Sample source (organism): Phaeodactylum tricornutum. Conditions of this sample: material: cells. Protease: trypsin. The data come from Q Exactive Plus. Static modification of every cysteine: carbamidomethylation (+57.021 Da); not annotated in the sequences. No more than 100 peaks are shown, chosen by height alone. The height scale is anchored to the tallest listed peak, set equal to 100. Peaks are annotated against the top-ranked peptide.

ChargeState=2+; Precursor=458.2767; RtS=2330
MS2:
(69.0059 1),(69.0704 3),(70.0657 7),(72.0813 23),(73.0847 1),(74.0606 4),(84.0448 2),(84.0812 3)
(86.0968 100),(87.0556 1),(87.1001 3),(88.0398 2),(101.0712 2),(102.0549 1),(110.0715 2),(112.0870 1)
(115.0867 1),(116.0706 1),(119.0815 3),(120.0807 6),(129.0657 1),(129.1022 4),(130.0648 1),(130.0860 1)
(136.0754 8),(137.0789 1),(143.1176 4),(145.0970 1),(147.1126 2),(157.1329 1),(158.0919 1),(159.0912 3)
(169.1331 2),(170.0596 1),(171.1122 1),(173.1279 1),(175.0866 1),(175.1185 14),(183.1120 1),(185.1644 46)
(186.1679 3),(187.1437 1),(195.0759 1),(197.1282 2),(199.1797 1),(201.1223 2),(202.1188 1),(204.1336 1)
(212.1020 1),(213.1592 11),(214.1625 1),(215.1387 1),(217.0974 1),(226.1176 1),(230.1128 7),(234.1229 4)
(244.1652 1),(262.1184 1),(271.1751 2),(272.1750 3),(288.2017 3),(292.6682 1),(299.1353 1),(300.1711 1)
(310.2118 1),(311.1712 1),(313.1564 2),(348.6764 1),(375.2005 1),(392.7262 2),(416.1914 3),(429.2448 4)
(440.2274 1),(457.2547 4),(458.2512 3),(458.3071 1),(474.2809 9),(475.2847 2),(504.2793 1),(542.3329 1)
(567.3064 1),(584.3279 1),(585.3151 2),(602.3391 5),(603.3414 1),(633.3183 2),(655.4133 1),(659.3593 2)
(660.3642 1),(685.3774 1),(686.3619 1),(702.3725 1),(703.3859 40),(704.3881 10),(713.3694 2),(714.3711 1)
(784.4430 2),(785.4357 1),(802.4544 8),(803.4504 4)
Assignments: 175.1185 [y1], 288.2017 [y2], 474.2809 [y3], 602.3391 [y4], 703.3859 [y5], 802.4544 [y6], 213.1592 [b2], 158.0919 [y1-17], 271.1751 [y2-17], 584.3279 [y4-18], 585.3151 [y4-17], 685.3774 [y5-18], 686.3619 [y5-17], 784.4430 [y6-18], 785.4357 [y6-17], 392.7262 [y6-18^2+], 185.1644 [a2], 173.1279 [VT-28 internal], 183.1120 [VT-18 internal], 201.1223 [VT internal], 202.1188 [TQ-28 internal], 212.1020 [TQ-18 internal], 230.1128 [TQ internal], 272.1750 [WI-28 internal], 300.1711 [WI internal], 416.1914 [TQW internal], 72.0813 [imm. V], 74.0606 [imm. T], 84.0448 [imm. Q-17], 86.0968 [imm. L/I], 101.0712 [imm. Q], 112.0870 [imm. R-17], 159.0912 [imm. W], 73.0847 [imm. V iso1], 87.1001 [imm. L/I iso1], 186.1679 [a2 iso1], 214.1625 [b2 iso1], 475.2847 [y3 iso1], 603.3414 [y4 iso1], 704.3881 [y5 iso1], 803.4504 [y6 iso1]
Match: IVTQWIR
Confidence: 0.90
PTMs: none
Calculated monoisotopic mass: 914.5338 Da
Error: +5.5 ppm
Share of listed intensity explained: 76%
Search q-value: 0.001
Protein: Prolyl 4-hydroxylase alpha subunit domain-containing protein (PHATRDRAFT_42426, B7FR90)
Observed mass: 914.539 Da
Stretches of unproven order: none